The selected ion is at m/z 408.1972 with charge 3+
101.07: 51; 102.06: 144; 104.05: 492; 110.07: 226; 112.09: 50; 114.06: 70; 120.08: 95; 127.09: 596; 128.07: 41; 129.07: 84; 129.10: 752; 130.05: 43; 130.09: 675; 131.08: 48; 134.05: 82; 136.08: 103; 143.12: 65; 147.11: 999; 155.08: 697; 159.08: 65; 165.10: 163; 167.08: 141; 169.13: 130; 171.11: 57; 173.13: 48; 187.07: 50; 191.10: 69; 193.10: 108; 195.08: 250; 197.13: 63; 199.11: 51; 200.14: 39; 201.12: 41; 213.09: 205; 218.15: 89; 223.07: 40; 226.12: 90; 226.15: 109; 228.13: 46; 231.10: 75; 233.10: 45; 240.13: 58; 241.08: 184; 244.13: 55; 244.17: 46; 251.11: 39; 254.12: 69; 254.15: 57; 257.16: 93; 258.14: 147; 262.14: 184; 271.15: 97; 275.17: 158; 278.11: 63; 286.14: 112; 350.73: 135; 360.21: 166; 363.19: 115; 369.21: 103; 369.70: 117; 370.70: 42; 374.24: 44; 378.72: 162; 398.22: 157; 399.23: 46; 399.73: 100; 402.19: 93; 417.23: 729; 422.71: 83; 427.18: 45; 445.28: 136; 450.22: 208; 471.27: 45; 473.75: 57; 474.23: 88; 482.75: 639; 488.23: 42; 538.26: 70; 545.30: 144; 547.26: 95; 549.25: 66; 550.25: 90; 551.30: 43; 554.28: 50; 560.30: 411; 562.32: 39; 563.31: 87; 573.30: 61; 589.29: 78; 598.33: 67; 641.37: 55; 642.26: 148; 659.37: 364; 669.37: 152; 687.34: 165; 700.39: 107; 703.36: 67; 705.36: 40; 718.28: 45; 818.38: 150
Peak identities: {"y1": 147.11, "y1-H2O": 129.10, "y7++": 417.23, "y1-NH3": 130.09, "y8++": 482.75, "Imm-M": 104.05, "y4": 450.22, "y2": 262.14, "b2-H2O": 241.08, "y6++": 360.21, "b5-H2O": 642.26, "a1": 102.06, "y3": 363.19, "y9++": 547.26, "precursor-H2O+++": 402.19, "y8-NH3++": 474.23, "y5": 563.31, "a2": 231.10, "y9-H2O++": 538.26, "y8-H2O++": 473.75, "y2-H2O": 244.13, "Imm-R-NH3": 112.09, "int NRLS": 471.27}
Possible sequences:
- EEMNRLSTDK (prob. 99%)
Mods: none | Chemical formula: C48H83N15O20S | Mass error: +3.1 ppm | Intensity explained: 42% | Cleavages seen: 9 of 9 | Organism: Homo sapiens

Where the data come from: The analysed material came from Homo sapiens. Recorded for this sample: material: colorectal tissue, microdissected cells (FFPE); clinical group: adenoma. Proteolysis was carried out with trypsin. Peptides were fragmented with HCD.